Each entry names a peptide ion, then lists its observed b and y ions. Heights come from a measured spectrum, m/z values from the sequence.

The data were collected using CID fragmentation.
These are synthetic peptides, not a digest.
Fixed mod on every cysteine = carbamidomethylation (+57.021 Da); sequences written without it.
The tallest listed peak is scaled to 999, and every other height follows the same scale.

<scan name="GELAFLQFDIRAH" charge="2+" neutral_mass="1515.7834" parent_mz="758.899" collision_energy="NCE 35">
<MZ>227.114 300.155 371.193 383.215 443.730 496.299 500.272 518.261 573.806 609.325 611.326 631.345 645.846 665.867 681.364 730.388 886.453 906.472 999.537 1021.499 1134.583 1146.605 1217.643 1290.684 1330.727 1361.721</MZ>
<i>30 120 100 300 40 999 110 170 250 260 390 180 80 430 60 80 829 90 609 170 140 290 80 170 10 430</i>
<ann>"y2" "b3" "b4" "y3" "y7^2" "y4" "y8^2" "b5" "y9^2" "y10^2" "y5" "b6" "b11^2" "y11^2" "b12^2" "y12^2" "y7" "b8" "y8" "b9" "b10" "y9" "y10" "b11" "y11" "b12"</ann>
</scan>

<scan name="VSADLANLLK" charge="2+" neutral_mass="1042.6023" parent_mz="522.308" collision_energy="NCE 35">
<MZ>187.108 258.145 260.197 373.281 429.258 472.774 486.256 487.324 557.293 558.361 671.336 784.420 786.472 857.509 897.504 944.541</MZ>
<i>250 20 90 180 80 80 180 250 80 549 240 60 350 999 140 280</i>
<ann>"b2" "b3" "y2" "y3" "y8^2" "y9^2" "b5" "y4" "b6" "y5" "b7" "b8" "y7" "y8" "b9" "y9"</ann>
</scan>

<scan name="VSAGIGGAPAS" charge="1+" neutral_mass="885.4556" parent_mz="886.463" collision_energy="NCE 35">
<MZ>274.140 345.177 402.198 428.250 459.220 485.272 542.293 572.304 613.330 629.325 700.362 710.383 781.420</MZ>
<i>48 12 24 12 107 48 48 48 999 107 107 48 820</i>
<ann>"y3" "y4" "y5" "b5" "y6" "b6" "b7" "y7" "b8" "y8" "y9" "b9" "b10"</ann>
</scan>

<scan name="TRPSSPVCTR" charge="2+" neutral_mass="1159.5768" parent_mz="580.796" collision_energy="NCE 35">
<MZ>175.119 258.156 276.167 360.179 436.197 442.241 443.216 452.221 493.740 529.273 530.272 535.266 632.318 719.350 725.394 806.383 885.425 903.435 986.472</MZ>
<i>30 182 20 10 10 20 30 81 20 40 71 91 111 81 141 40 71 999 40</i>
<ann>"y1" "b2" "y2" "y6^2" "y3" "b4" "b8^2" "y8^2" "b9^2" "b5" "y9^2" "y4" "y5" "y6" "b7" "y7" "b8" "y8" "b9"</ann>
</scan>

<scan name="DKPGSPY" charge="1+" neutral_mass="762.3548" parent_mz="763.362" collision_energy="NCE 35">
<MZ>279.134 366.166 398.203 485.235 520.240 582.288 648.335</MZ>
<i>210 70 30 190 999 20 220</i>
<ann>"y2" "y3" "b4" "b5" "y5" "b6" "y6"</ann>
</scan>

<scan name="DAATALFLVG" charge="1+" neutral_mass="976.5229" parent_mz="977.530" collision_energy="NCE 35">
<MZ>543.277 690.346 803.430 902.498</MZ>
<i>20 50 250 999</i>
<ann>"b6" "b7" "b8" "b9"</ann>
</scan>

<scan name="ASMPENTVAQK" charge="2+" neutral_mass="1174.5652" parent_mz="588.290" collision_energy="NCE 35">
<MZ>275.171 290.117 346.208 443.735 445.277 509.255 516.212 546.325 552.771 660.367 789.410 830.371 886.463 901.408 1017.503 1029.467</MZ>
<i>10 20 60 999 50 579 10 20 20 40 20 20 689 10 20 20</i>
<ann>"y2" "b3" "y3" "y8^2" "y4" "y9^2" "b5" "y5" "y10^2" "y6" "y7" "b8" "y8" "b9" "y9" "b10"</ann>
</scan>

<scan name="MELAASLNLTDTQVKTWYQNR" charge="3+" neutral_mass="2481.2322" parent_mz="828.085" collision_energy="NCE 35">
<MZ>261.090 374.174 417.220 445.212 498.257 516.249 580.284 603.281 611.820 662.344 716.365 719.857 766.363 770.381 808.422 858.945 867.411 883.945 940.487 943.492 951.985 984.003 995.506 1019.521 1044.539 1055.040 1094.574 1111.582 1154.568 1159.566 1176.103 1323.680 1487.741</MZ>
<i>70 100 20 80 40 60 70 50 20 80 40 110 40 210 10 20 50 579 390 50 10 989 20 999 10 779 10 819 10 10 100 10 10</i>
<ann>"b2" "b3" "y3" "b4" "y7^2" "b5" "y4" "b6" "y9^2" "y10^2" "b7" "y11^2" "y5" "y12^2" "b15^2" "b16^2" "y6" "y14^2" "y15^2" "b9" "b17^2" "y16^2" "y7" "y17^2" "b10" "y18^2" "y8" "y19^2" "b20^2" "b11" "y20^2" "y10" "b14"</ann>
</scan>